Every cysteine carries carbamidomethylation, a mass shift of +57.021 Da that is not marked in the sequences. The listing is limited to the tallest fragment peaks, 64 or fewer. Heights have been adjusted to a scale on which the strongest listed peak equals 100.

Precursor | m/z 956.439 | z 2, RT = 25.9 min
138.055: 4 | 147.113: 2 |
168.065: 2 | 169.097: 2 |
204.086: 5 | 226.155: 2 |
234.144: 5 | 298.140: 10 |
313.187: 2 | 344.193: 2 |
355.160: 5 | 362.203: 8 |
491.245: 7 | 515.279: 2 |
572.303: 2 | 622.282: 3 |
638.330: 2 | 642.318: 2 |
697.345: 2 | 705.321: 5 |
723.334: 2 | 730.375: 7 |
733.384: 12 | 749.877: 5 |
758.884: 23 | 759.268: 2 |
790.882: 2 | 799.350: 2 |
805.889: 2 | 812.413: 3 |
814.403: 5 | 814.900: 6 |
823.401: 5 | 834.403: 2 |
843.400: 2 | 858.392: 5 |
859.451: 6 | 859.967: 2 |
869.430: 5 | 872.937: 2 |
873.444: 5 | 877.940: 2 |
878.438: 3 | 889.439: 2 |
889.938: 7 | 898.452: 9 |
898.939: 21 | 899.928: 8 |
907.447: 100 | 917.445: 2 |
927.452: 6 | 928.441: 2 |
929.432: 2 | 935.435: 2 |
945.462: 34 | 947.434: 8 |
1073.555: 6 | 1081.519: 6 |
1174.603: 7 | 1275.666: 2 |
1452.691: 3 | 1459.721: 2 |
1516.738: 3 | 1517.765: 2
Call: S[Phospho]VEGPSTTKPDNKEQSK
Reliability: very strong
Molecular formula: C75H127N22O34P; Calculated monoisotopic mass: 1910.8623 Da; Share of listed intensity explained: 73%; Cleavages seen: 13 of 16; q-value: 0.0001; Order not fixed by the main ion series: P5-S6, P10-D11, N12-K13
Ion assignments: {"147.113": "y1", "234.144": "y2", "362.203": "y3", "491.245": "y4", "733.384": "y6", "945.462": "y8", "1073.555": "y9", "1174.603": "y10", "1275.666": "y11", "638.330": "y11(2+)", "1459.721": "y13", "730.375": "y13(2+)", "758.884": "y14(2+)", "823.401": "y15(2+)", "872.937": "y16(2+)", "344.193": "y3-H2O", "927.452": "y8-H2O", "928.441": "y8-NH3", "749.877": "y14-H2O(2+)", "814.403": "y15-H2O(2+)", "814.900": "y15-NH3(2+)", "169.097": "b2-H3PO4", "298.140": "b3-H3PO4", "355.160": "b4-H3PO4", "869.430": "b9-H3PO4", "1081.519": "b11-H3PO4", "1452.691": "b14-H3PO4", "790.882": "b15-H3PO4(2+)", "834.403": "b16-H3PO4(2+)", "907.447": "precursor-H3PO4(2+)", "947.434": "precursor-H2O(2+)", "226.155": "int(KP)", "515.279": "int(PSTTK)", "873.444": "y16(2+) M+1"}

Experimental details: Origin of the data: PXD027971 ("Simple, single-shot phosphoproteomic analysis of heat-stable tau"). Species listed for the study: Macaca mulatta and Rattus norvegicus. Experimental condition: material: dorsolateral prefrontal cortex; time: 7 years of age; age group: young; extract: heat-stable fraction, TiO2 phosphopeptide enrichment. The digest was prepared with trypsin. The instrument used was Q Exactive.